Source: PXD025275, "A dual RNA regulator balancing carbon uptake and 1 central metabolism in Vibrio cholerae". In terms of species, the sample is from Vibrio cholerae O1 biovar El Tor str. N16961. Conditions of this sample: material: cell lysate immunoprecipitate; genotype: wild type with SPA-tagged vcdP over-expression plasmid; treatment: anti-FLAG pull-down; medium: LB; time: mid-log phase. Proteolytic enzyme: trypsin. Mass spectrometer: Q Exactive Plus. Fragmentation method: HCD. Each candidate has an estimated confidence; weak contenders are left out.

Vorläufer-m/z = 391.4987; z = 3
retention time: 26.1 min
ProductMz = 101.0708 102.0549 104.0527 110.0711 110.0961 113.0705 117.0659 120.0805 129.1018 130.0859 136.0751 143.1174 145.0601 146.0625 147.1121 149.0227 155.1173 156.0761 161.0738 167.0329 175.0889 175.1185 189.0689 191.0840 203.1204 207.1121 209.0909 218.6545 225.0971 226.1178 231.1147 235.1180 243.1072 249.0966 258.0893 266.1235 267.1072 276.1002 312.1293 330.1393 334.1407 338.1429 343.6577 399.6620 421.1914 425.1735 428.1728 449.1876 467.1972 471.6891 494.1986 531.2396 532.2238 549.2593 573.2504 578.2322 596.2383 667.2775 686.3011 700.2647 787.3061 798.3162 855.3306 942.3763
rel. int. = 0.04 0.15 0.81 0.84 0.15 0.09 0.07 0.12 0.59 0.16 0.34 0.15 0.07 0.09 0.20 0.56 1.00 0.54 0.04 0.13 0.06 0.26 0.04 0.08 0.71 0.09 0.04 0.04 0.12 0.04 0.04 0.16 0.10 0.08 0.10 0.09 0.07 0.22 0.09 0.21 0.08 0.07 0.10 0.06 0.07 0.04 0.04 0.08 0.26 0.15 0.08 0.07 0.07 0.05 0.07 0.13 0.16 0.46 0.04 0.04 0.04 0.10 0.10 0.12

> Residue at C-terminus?
It is histidine (H).

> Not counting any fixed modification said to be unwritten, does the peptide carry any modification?
No reportable modification.

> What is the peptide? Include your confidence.
VMSGMAEHSSH
ID confidence: 0.99

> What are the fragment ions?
[(110.0711, "Imm-H"), (104.0527, "Imm-M"), (203.1204, "a2"), (156.0761, "y1"), (667.2775, "y6"), (467.1972, "y4"), (276.1002, "internal-MSG"), (330.1393, "y3"), (596.2383, "y5"), (471.6891, "y9++"), (102.0549, "Imm-E"), (578.2322, "y5-H2O"), (942.3763, "y9"), (225.0971, "y2-H2O"), (798.3162, "y7"), (243.1072, "y2"), (258.0893, "internal-MSG-H2O"), (855.3306, "y8"), (312.1293, "y3-H2O"), (449.1876, "y4-H2O"), (249.0966, "internal-EH-H2O"), (334.1407, "y6++"), (145.0601, "internal-SG"), (338.1429, "internal-AEH"), (117.0659, "internal-SG-CO"), (267.1072, "internal-EH"), (399.6620, "y7++"), (189.0689, "internal-GM"), (428.1728, "y8++"), (425.1735, "internal-AEHS"), (161.0738, "internal-GM-CO"), (231.1147, "b2")]

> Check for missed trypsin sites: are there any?
Zero.